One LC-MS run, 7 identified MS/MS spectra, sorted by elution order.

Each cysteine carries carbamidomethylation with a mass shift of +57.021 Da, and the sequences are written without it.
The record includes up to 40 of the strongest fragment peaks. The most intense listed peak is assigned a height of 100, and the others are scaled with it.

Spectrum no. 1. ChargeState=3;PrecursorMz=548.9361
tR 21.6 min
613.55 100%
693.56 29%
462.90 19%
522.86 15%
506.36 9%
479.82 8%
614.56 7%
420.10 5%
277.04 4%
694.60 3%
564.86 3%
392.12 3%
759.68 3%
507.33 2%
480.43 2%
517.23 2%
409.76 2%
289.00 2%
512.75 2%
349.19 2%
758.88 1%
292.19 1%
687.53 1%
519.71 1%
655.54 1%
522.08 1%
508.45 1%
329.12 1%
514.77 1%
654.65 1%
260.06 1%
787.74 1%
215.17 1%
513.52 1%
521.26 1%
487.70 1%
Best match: AGMCPAVGSSPTRPTR
Match confidence: 90%
Theoretical neutral mass: 1643.7872 Da
Source protein: WAP four-disulfide core domain 2 (WFDC2, A0A8V0YTD7)
Residues: 59-74
Protein's organism: Gallus gallus
Neutral mass: 1643.786 Da
Order not shown by the fragments: A1-G2, A6-V7, G8-R16
Interpreted peaks: y12++ = 613.55, y13++ = 693.56, y13+++ = 462.90, y14+++ = 506.36, y9++ = 479.82, b4+ = 420.10, y11++ = 564.86, a4+ = 392.12, b5+ = 517.23

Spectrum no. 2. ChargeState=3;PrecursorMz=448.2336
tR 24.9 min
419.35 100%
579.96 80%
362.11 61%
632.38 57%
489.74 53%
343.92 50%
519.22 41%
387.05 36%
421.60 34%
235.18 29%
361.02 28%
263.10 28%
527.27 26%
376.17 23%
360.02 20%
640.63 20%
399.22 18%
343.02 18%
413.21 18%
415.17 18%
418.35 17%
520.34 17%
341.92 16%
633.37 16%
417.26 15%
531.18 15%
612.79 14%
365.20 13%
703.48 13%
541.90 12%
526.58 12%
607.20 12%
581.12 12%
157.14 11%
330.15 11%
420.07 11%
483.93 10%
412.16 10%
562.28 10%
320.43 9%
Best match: SPYQQVLQHSR
Match confidence: 90%
Theoretical neutral mass: 1341.6789 Da
Neutral mass: 1341.679 Da
Order not shown by the fragments: Y3-V6, H9-R11
Interpreted peaks: y10+++ = 419.35, y9++ = 579.96, y9+++ = 387.05, y4+ = 527.27, y3+ = 399.22, b6+ = 703.48, a2+ or y1-H2O+ = 157.14, b3-H2O+ = 330.15

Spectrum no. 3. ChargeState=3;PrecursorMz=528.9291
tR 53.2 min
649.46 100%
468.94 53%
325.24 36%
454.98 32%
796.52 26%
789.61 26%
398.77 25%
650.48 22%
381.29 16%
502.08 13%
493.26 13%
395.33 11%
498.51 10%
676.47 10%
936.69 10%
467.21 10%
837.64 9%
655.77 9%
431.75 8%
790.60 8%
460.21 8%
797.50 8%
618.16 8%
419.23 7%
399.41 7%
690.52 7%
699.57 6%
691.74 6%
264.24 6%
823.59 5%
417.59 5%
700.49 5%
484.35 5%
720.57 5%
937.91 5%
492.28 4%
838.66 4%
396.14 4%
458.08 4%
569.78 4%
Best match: VNHPDLLFPM[+15.9949]EEK
Match confidence: 99%
Theoretical neutral mass: 1583.7654 Da
Neutral mass: 1583.765 Da
Order not shown by the fragments: V1-H3, P4-L6, P9-E11, E12-K13
Interpreted peaks: y5+ = 649.46, b8++ = 468.94, y5++ = 325.24, y6+ = 796.52, b7+ = 789.61, y6++ = 398.77, y5+ isotope = 650.48, b7++ = 395.33, b6+ = 676.47, b8+ = 936.69, b11++ = 655.77, b7+ isotope = 790.60, y6+ isotope = 797.50, y10++ = 618.16

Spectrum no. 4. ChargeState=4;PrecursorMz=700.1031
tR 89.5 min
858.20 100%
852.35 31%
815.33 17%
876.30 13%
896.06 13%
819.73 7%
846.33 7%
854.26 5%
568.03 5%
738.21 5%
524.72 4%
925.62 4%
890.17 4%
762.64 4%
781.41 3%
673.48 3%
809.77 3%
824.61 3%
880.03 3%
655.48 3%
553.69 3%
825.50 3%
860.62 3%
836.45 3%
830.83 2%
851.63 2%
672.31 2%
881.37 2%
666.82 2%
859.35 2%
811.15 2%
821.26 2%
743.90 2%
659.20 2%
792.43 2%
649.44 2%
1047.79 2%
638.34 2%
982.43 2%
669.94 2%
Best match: IIETLQHIVLNNQQDFHDDVSYR
Match confidence: 90%
Theoretical neutral mass: 2796.3831 Da
Source protein: Vitellogenin 2 (VTG2, A0A8V0Z932)
Residues: 320-342
Protein's organism: Gallus gallus
Neutral mass: 2796.383 Da
Order not shown by the fragments: E3-I8, L10-R23
Interpreted peaks: y21+++ = 858.20, y14++ = 876.30, y15++ = 925.62

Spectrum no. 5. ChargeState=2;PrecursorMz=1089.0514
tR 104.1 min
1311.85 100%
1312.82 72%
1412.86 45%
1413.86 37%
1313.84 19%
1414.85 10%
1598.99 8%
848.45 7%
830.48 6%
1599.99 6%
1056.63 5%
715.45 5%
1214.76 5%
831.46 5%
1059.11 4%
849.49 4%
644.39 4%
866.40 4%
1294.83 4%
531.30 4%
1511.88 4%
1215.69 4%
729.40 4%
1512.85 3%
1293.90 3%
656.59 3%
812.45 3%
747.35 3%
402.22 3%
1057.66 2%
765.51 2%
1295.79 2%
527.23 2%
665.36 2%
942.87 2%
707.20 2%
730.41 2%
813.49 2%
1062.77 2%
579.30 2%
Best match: WASSFSVTPGTNNLALEAVGR
Match confidence: 99%
Theoretical neutral mass: 2176.0913 Da
Source protein: Cochlin (COCH, O42163)
Residues: 113-133
Protein's organism: Gallus gallus
Neutral mass: 2176.088 Da
Order not shown by the fragments: W1-F5, G10-T11, N12-L14, A18-R21
Interpreted peaks: y13+ = 1311.85, y13+ isotope = 1312.82, y14+ = 1412.86, y14+ isotope = 1413.86, y16+ = 1598.99, b8-H2O+ = 848.45, y16+ isotope = 1599.99, y10+ = 1056.63, y7+ = 715.45, y12+ = 1214.76, b8-H2O+ isotope = 849.49, y6+ = 644.39, b8+ = 866.40, y5+ = 531.30, y15+ = 1511.88, y12+ isotope = 1215.69, y15+ isotope = 1512.85, y13++ = 656.59, b7-H2O+ = 747.35, y4+ = 402.22, y10+ isotope = 1057.66, b7+ = 765.51, b5+ = 579.30

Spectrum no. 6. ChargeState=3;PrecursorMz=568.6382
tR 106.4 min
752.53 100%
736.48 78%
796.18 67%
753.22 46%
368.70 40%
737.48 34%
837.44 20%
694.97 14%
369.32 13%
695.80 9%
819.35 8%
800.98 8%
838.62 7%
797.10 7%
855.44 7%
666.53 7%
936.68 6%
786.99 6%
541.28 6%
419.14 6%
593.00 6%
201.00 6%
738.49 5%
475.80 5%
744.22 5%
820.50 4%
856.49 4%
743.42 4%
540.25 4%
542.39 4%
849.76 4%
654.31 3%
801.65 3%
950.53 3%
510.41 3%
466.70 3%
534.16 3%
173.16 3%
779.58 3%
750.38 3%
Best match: LSDGFTFSIPELHLK
Match confidence: 99%
Theoretical neutral mass: 1702.8930 Da
Source protein: Apolipoprotein B (APOB, A0A8V0XV56)
Residues: 3720-3734
Protein's organism: Gallus gallus
Neutral mass: 1702.893 Da
Order not shown by the fragments: T6-F7, P10-E11, H13-L14
Interpreted peaks: y13++ = 752.53, y6+ = 736.48, y14++ = 796.18, y6++ = 368.70, y6+ isotope = 737.48, b8-H2O+ = 837.44, y12++ = 694.97, b8-H2O+ isotope = 838.62, b8+ = 855.44, y11++ = 666.53, y8+ = 936.68, y10++ = 593.00, b2+ = 201.00, b9-H2O++ = 475.80, b8+ isotope = 856.49, b12++ = 654.31, b9-H2O+ = 950.53, y4+ = 510.41, a2+ = 173.16, b14++ = 779.58, b7-H2O+ = 750.38

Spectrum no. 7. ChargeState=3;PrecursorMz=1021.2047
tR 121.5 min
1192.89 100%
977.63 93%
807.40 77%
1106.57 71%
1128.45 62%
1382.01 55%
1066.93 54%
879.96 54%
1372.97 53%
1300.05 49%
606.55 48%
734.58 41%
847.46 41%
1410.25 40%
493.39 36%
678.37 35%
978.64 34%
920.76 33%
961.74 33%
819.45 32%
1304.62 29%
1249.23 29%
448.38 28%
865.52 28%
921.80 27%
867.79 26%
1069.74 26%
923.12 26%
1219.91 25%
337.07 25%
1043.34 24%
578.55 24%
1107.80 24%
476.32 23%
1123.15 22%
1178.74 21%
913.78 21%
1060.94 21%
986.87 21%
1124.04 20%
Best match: DVTDTTALITWSKPLAEIEGIELTYGPK
Match confidence: 90%
Theoretical neutral mass: 3060.5907 Da
Neutral mass: 3060.592 Da
Order not shown by the fragments: D1-L8, T10-W11, K13-I18, G20-I21, Y25-K28
Interpreted peaks: b22++ = 1192.89, y9+ = 977.63, y7+ = 807.40, y10+ = 1106.57, b21++ = 1128.45, y19++ = 1066.93, y16++ = 879.96, b24++ = 1300.05, y6+ = 678.37, b12+ = 1304.62, b23++ = 1249.23, y17++ = 923.12, b19++ = 1043.34, y20++ = 1123.15

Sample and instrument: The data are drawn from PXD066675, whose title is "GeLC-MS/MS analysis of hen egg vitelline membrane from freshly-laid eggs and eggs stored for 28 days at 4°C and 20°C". The analysed material came from Gallus gallus. The study asks how the proteome of the hen egg vitelline membrane changes during 28 days of egg storage at 4 °C and at 20 °C. Membranes from freshly laid eggs and from stored eggs were pooled (six pools of four eggs per condition) and analysed by label-free GeLC-MS/MS in technical triplicate. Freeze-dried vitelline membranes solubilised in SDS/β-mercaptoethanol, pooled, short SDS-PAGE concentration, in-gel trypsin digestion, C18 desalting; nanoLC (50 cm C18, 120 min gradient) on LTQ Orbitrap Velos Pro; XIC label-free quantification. Conditions of this sample: strain: Lohmann Tradition laying hens; material: egg vitelline membrane; time: 0 days (freshly laid); treatment: none (freshly laid). The protease here was trypsin. Instrument of acquisition: LTQ Orbitrap Velos. Expect fragment mass errors of up to 0.5 m/z.